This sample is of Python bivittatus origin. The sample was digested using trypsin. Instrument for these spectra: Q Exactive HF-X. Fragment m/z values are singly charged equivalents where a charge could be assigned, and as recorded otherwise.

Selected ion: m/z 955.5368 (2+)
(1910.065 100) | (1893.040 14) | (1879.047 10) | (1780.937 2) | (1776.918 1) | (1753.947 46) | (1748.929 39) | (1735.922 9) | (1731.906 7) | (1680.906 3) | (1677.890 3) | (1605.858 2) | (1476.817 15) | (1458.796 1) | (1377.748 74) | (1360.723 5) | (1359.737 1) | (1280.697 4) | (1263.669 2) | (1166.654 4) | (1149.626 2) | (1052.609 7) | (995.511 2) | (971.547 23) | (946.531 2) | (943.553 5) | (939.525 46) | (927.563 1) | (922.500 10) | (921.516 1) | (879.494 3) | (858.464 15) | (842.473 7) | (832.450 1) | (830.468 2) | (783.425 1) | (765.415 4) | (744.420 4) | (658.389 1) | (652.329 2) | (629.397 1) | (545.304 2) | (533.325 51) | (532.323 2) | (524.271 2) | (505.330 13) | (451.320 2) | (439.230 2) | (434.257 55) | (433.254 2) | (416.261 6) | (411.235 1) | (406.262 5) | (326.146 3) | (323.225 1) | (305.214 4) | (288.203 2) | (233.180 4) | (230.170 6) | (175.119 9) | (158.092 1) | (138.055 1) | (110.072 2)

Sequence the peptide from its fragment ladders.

Converting the precursor at m/z 955.5368 (2+) to neutral mass gives 1909.059 Da.

For the y series, read from the C-terminus and start from water plus a proton (19.018):
y1 175.119: +156.101 = R
y2 288.203: +113.084 = L/I
y3 416.261: +128.058 = Q
y4 545.304: +129.043 = E
y5 658.389: +113.085 = L/I
y7 842.473: +184.084 = possibly P + S
y8 939.525: +97.052 = P
y9 1052.609: +113.084 = L/I
y10 1166.654: +114.045 = N
y11 1280.697: +114.043 = N
y12 1377.748: +97.051 = P
y13 1476.817: +99.069 = V
End of the y ladder to MH+: 433.25 = E with the terminal +304.21

The b series goes from the N-terminus, and its starting value is a proton (1.007):
b1 434.257: +433.250 = E with the terminal +304.21
b2 533.325: +99.068 = V
b4 744.420: +211.095 = possibly N + P
b5 858.464: +114.044 = N
b6 971.547: +113.083 = L/I

Sequence with mass gaps: [TMTpro]-EVPNNLP{184.084}LEQLR. Mass does not tell L from I, so L stands for either.

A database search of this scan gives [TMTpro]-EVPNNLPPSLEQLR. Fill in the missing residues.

PS accounts for the 184.084 gap (calc. 184.085).
Total: 1909.059 Da calculated, 1909.059 Da from the precursor.

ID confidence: 99%
Ion assignments:
175.119,y1
288.203,y2
416.261,y3
545.304,y4
658.389,y5
842.473,y7
939.525,y8
1052.609,y9
1166.654,y10
1280.697,y11
1377.748,y12
1476.817,y13
434.257,b1
533.325,b2
744.420,b4
858.464,b5
971.547,b6
158.092,y1-NH3
921.516,y8-H2O
922.500,y8-NH3
1149.626,y10-NH3
1263.669,y11-NH3
1359.737,y12-H2O
1360.723,y12-NH3
1458.796,y13-H2O
1605.858,b12-NH3
406.262,a1
505.330,a2
830.468,a5
943.553,a6
946.531,precursor-H2O++
1910.065,precursor
326.146,internal PNN
439.230,internal PNNL
524.271,internal PPSLE
652.329,internal PPSLEQ
305.214,cleaved tag